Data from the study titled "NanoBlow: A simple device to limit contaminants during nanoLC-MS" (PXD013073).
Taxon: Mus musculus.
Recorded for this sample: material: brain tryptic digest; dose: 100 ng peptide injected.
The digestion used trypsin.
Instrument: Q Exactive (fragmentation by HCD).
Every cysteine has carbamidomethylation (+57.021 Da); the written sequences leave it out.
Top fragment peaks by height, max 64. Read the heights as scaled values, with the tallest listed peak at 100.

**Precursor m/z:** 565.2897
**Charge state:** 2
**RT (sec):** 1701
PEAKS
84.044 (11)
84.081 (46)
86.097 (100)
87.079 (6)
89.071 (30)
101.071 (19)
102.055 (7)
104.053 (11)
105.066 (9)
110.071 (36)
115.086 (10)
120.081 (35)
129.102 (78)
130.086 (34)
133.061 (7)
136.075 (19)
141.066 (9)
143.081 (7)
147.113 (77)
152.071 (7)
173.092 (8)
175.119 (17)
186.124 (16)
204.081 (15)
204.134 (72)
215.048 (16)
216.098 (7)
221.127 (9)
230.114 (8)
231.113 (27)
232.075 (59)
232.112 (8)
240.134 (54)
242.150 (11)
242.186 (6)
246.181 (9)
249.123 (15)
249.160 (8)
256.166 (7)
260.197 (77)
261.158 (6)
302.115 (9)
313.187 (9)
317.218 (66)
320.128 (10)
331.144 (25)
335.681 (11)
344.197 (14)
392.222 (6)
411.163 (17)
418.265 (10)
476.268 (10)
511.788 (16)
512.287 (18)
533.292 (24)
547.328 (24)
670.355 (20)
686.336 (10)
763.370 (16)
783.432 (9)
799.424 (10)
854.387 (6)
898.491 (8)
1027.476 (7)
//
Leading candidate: no reliable match
Neutral mass: 1128.565 Da